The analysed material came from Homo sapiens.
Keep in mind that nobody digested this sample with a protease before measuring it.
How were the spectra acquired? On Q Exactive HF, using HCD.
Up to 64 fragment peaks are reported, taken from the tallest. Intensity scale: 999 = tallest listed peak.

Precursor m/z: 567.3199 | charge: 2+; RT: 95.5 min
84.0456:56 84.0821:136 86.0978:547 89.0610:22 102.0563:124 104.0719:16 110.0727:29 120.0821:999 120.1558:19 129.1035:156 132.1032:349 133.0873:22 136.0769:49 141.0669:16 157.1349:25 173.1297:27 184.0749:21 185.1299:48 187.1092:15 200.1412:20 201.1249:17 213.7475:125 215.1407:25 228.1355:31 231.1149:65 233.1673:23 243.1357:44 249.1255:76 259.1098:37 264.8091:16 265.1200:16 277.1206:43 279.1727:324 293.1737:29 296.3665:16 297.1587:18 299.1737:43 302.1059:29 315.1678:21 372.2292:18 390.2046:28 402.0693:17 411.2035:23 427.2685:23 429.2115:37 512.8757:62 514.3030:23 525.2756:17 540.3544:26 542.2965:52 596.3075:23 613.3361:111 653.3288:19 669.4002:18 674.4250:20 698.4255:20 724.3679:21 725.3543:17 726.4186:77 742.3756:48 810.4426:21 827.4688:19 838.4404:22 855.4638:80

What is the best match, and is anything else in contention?
GEKNIAIEFL
Conf.: firm, 99%

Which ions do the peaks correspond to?
immonium F (120.0821), immonium L/I (86.0978), y1 (132.1032), y2 (279.1727), immonium K-NH3 (84.0821), immonium E (102.0563), b6 (613.3361), b8 (855.4638), b7 (726.4186), internal-EF-CO (249.1255), immonium E-H2O (84.0456), b5 (542.2965), internal-IA (185.1299), internal-IE (243.1357), internal-NIA (299.1737), internal-EF (277.1206), internal-EF-H2O (259.1098), b4 (429.2115), internal-NI (228.1355), y3-H2O (390.2046), internal-IA-CO (157.1349), internal-IE-CO (215.1407), internal-KNIA (427.2685), b6-NH3 (596.3075), b4-H2O (411.2035), a5 (514.3030), b8-NH3 (838.4404), b3 (315.1678), internal-NI-CO (200.1412), a7 (698.4255), a8 (827.4688), b3-H2O (297.1587), b5-NH3 (525.2756)

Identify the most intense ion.
At m/z 120.0821: immonium F, corresponding to the immonium ion of phenylalanine.

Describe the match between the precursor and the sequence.
The expected m/z is 567.3137, making the error +10.9 ppm.

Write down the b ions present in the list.
b3, b4, b5, b6, b7 and b8.

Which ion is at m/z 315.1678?
You are looking at b3 at m/z 315.1678, which corresponds to the first 3 residues (GEK), charge 1+.